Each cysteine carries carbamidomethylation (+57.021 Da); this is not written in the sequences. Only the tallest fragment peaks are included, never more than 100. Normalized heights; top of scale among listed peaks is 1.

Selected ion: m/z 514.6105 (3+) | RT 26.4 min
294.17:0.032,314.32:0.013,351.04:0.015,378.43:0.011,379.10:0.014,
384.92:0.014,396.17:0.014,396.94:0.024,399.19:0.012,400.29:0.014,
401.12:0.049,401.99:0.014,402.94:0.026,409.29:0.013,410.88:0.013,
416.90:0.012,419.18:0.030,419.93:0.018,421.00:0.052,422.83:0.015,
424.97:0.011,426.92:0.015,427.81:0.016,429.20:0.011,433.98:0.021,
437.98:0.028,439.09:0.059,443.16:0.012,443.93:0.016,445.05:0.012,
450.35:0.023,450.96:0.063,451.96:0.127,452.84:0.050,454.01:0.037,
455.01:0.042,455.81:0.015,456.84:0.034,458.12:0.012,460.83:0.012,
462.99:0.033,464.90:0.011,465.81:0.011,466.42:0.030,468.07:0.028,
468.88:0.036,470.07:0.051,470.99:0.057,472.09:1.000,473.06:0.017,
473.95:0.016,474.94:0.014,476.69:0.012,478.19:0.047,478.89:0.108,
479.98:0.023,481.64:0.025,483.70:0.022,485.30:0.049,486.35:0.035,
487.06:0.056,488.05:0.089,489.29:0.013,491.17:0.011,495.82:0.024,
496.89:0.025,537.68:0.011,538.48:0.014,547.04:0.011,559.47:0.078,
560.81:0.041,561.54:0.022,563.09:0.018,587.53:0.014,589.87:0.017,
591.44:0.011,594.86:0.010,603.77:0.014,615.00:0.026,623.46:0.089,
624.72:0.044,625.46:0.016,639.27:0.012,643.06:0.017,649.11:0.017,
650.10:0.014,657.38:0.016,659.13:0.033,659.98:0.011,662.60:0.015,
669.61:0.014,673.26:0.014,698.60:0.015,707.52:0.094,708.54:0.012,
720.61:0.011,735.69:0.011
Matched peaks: y2 294.17; y7(2+) 451.96; y10(2+) 623.46; y12(2+) 707.52; y12(3+) 472.09
Proposed peptides:
* AGPAQTLIRPQDM(ox)K: 90%
PTMs: oxidation on M13 | Calculated mass: 1540.8032 Da | Backbone bonds with an ion: 4 of 13 | Protein match: Pro-adrenomedullin (ADM, P35318) | Neutral mass: 1540.810 Da | Residues the ladder does not order: A1-G2, P3-A4, Q5-L7, I8-D12, M13-K14

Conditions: The analysed material came from Homo sapiens. Sample conditions: strain: endometrial stromal cells from menstrual blood; material: conditioned medium (secretome); treatment: untreated (young control); medium: serum-free DMEM/F12, 16 h conditioning. Digestion protease: trypsin. The instrument used was LTQ Orbitrap Velos. Fragment m/z values are accurate only to about 0.5.